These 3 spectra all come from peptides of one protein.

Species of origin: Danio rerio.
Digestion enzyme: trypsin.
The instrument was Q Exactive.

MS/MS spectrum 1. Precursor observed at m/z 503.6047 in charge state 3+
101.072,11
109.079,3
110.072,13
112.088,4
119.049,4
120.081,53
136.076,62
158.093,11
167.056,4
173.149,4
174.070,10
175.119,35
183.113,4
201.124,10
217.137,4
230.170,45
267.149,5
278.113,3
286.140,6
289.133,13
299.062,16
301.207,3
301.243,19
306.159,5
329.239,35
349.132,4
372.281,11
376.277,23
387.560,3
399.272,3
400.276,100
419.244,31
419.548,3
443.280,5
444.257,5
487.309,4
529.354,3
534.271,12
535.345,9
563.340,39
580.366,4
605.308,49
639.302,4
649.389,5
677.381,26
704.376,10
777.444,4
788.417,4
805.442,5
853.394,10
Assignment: (+229.16)-VAYNQVADIMR
ID confidence: firm
Annotated peaks: 101.072 imm(Q), 112.088 imm(R-NH3), 136.076 imm(Y), 158.093 y(1)-NH3, 175.119 y(1), 230.170 tag ion, 278.113 int(YN), 286.140 int(VAD), 289.133 y(2)-NH3, 301.243 a(1), 306.159 y(2), 329.239 b(1), 372.281 a(2), 400.276 b(2), 419.244 y(3), 534.271 y(4), 535.345 a(3), 563.340 b(3), 605.308 y(5), 649.389 a(4), 677.381 b(4), 704.376 y(6), 777.444 a(5), 788.417 b(5)-NH3, 805.442 b(5)

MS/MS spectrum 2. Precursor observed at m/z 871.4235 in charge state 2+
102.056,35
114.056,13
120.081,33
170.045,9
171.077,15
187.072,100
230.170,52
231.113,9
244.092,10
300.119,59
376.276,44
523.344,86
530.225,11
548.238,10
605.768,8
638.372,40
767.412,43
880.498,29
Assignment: (+42.01)-AGEFTADQIEDFK(+229.16)
ID confidence: firm
Annotated peaks: 102.056 imm(E), 114.056 b(1), 120.081 imm(F), 171.077 b(2), 187.072 int(GE), 230.170 tag ion, 244.092 int(DQ), 300.119 b(3), 376.276 y(1), 523.344 y(2), 530.225 b(5)-H2O, 548.238 b(5), 638.372 y(3), 767.412 y(4), 880.498 y(5)

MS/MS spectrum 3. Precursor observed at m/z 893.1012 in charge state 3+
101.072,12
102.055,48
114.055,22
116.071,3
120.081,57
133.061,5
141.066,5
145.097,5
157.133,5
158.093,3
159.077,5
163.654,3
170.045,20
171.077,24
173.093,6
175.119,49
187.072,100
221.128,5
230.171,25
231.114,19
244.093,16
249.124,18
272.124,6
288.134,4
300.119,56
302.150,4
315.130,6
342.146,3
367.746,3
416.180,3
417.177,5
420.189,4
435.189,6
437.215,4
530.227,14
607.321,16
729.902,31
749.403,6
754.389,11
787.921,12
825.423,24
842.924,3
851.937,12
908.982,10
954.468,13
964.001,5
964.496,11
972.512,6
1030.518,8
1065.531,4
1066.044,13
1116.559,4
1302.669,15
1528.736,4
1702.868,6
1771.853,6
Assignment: (+42.01)-AGEFTADQIEDFK(+229.16)EAFGLFDR
ID confidence: firm
Annotated peaks: 101.072 imm(Q), 102.055 imm(E), 114.055 b(1), 120.081 imm(F), 145.097 int(TA-CO), 158.093 y(1)-NH3, 159.077 int(GE-CO), 171.077 b(2), 173.093 int(TA), 175.119 y(1), 187.072 int(GE), 221.128 int(FT-CO), 230.171 tag ion, 231.114 int(FT-H2O), 244.093 int(DQ), 249.124 int(FT), 272.124 a(3), 300.119 b(3), 315.130 int(ADQ), 416.180 int(TADQ), 420.189 y(3)-NH3, 435.189 int(GEFT), 437.215 y(3), 530.227 b(5)-H2O, 607.321 y(5), 729.902 y(10)++, 749.403 int(EDFK(+229.16)), 754.389 y(6), 825.423 y(7), 842.924 y(12)-H2O++, 851.937 y(12)++, 954.468 y(8), 964.001 y(14)-NH3++, 964.496 y(14)-NH3++ iso1, 972.512 y(14)++, 1065.531 y(16)++, 1702.868 y(12)

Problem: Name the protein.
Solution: Fast skeletal muscle myosin light polypeptide 3 (mylz3, Q9I8U7).

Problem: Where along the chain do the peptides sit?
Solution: AGEFTADQIEDFK (2-14), AGEFTADQIEDFKEAFGLFDR (2-22), VAYNQVADIMR (28-38).

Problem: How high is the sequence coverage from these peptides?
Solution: 32 of 151 residues, which is 21%.